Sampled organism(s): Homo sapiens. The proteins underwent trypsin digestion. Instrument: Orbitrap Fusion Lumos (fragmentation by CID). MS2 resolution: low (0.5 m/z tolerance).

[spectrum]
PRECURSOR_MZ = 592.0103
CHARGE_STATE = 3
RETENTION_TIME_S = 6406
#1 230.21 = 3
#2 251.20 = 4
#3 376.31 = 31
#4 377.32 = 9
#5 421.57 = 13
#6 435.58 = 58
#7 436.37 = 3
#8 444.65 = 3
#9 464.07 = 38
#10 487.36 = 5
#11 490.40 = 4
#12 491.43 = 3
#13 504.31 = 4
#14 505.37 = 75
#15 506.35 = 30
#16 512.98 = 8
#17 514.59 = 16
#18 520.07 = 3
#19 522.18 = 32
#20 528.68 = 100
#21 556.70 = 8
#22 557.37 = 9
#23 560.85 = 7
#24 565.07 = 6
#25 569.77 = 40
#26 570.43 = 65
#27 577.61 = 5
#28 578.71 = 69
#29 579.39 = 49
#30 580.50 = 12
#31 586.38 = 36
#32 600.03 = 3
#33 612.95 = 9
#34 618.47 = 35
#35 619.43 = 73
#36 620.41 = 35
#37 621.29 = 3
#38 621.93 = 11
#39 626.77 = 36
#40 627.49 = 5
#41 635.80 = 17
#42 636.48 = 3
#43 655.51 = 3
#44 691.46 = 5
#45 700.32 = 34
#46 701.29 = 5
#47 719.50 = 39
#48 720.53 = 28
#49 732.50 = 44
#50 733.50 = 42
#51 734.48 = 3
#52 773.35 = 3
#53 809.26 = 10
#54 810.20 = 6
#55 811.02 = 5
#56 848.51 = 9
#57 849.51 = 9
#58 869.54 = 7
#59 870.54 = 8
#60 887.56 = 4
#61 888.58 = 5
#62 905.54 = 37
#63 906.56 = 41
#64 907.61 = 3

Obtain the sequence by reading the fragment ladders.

The precursor appears at m/z 592.0103 with charge 3+; its neutral mass is 1773.009 Da.

y ladder as read from the C-terminus, with water plus a proton (19.018) as the base:
y1 376.31: +357.29 = K(+229.16)
y2 505.37: +129.06 = E
y3 618.47: +113.10 = L/I
y4 719.50: +101.03 = T
y5 848.51: +129.01 = E
y6 905.54: +57.03 = G
Last y ion to MH+: 868.48 = residues not identified by this step

b series from the N-terminal end, starting value H+ (1.007):
b2 490.40: +489.39 = perhaps E + M, or F + L/I, or L/I + M(+15.99), or P + Y, after taking off the terminal +229.16 (order unknown)
b3 619.43: +129.03 = E
b4 732.50: +113.07 = L/I
b5 869.54: +137.04 = H

These steps get as far as [gap 489.39]ELHGETLEK[+229.1629], leaving the gaps open. Leu and Ile weigh the same, so both are written L.

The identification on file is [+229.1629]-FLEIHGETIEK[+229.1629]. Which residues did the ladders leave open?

489.39: [+229.1629]-FL, 489.315 by calculation
Whole peptide: calculated 1773.008 Da, measured 1773.009.

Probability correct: 99%
Peak annotations:
  376.31 y1
  505.37 y2
  618.47 y3
  719.50 y4
  848.51 y5
  905.54 y6
  522.18 y7²⁺
  490.40 b2
  619.43 b3
  732.50 b4
  869.54 b5
  435.58 b5²⁺
  464.07 b6²⁺
  528.68 b7²⁺
  635.80 b9²⁺
  700.32 b10²⁺
  487.36 y2-H2O
  887.56 y6-H2O
  578.71 y8²⁺ or b8²⁺
  586.38 prec-H2O³⁺
  506.35 y2 M+1
  620.41 b3 M+1